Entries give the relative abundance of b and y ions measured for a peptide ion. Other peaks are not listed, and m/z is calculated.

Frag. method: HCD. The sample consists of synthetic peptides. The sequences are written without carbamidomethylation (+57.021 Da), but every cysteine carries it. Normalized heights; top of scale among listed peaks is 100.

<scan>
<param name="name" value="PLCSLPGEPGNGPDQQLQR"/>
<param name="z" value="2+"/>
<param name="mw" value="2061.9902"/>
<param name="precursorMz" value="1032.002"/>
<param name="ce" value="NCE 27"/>
<x>175.119 211.144 303.178 371.175 416.262 458.207 544.320 571.291 605.302 668.344 672.379 746.861 787.406 803.403 854.408 884.458 926.934 941.480 1112.544 1209.597 1338.640 1395.661 1492.714 1605.798 1692.830</x>
<relInt>4 4 2 21 3 19 4 31 2 3 8 25 2 4 22 4 4 9 2 61 2 7 100 4 4</relInt>
<annotation>"y(1)" "b(2)" "y(2)" "b(3)" "y(3)" "b(4)" "y(4)" "b(5)" "y(11)^2" "b(6)" "y(5)" "y(14)^2" "y(6)" "y(15)^2" "b(8)" "y(7)" "y(17)^2" "y(8)" "y(10)" "y(11)" "y(12)" "y(13)" "y(14)" "y(15)" "y(16)"</annotation>
</scan>

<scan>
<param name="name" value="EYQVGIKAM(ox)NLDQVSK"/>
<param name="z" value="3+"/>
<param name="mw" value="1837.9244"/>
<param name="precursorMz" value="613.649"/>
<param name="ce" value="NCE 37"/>
<x>147.113 234.145 293.113 333.213 421.172 445.243 461.272 575.300 576.299 631.842 632.324 660.353 689.383 709.887 773.917 803.426 950.461 1021.498 1149.593</x>
<relInt>31 100 12 26 16 3 27 51 40 8 5 34 11 17 2 19 13 24 9</relInt>
<annotation>"y(1)" "y(2)" "b(2)" "y(3)" "b(3)" "b(8)^2" "y(4)" "y(10)^2" "y(5)" "y(11)^2" "b(11)^2" "y(12)^2" "y(6)" "y(13)^2" "y(14)^2" "y(7)" "y(8)" "y(9)" "y(10)"</annotation>
</scan>

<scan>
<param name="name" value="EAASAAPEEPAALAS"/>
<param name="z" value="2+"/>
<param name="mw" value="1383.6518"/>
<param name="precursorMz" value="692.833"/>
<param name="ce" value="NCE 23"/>
<x>106.050 177.087 201.087 272.124 290.171 359.156 361.208 430.193 501.230 529.298 658.341 727.326 856.368 884.436 955.473 1024.458 1026.510 1095.495 1113.542 1184.579 1208.579</x>
<relInt>6 46 16 14 12 12 3 29 93 36 4 5 26 81 14 16 2 100 2 5 27</relInt>
<annotation>"y(1)" "y(2)" "b(2)" "b(3)" "y(3)" "b(4)" "y(4)" "b(5)" "b(6)" "y(6)" "y(7)" "b(8)" "b(9)" "y(9)" "y(10)" "b(11)" "y(11)" "b(12)" "y(12)" "y(13)" "b(13)"</annotation>
</scan>

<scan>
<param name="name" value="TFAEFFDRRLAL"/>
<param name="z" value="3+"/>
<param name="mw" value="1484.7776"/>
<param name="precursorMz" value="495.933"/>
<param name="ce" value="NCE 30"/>
<x>132.102 203.139 249.123 314.716 320.160 372.230 445.764 449.203 472.324 519.298 583.819 619.338 628.425 692.872</x>
<relInt>1 1 6 11 1 1 1 1 1 9 11 100 2 22</relInt>
<annotation>"y(1)" "y(2)" "b(2)" "y(5)^2" "b(3)" "y(6)^2" "y(7)^2" "b(4)" "y(4)" "y(8)^2" "y(9)^2" "y(10)^2" "y(5)" "y(11)^2"</annotation>
</scan>

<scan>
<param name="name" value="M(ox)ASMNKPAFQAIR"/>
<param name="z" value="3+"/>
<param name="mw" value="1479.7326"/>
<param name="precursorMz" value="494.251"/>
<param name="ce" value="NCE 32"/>
<x>175.119 219.080 288.203 306.112 317.687 359.240 401.732 465.780 487.299 522.801 588.321 631.837 634.367 667.356 705.404 802.457 930.552 1044.595</x>
<relInt>11 19 3 3 1 14 17 7 17 4 5 8 22 7 18 100 7 4</relInt>
<annotation>"y(1)" "b(2)" "y(2)" "b(3)" "y(5)^2" "y(3)" "y(7)^2" "y(8)^2" "y(4)" "y(9)^2" "y(10)^2" "y(11)^2" "y(5)" "y(12)^2" "y(6)" "y(7)" "y(8)" "y(9)"</annotation>
</scan>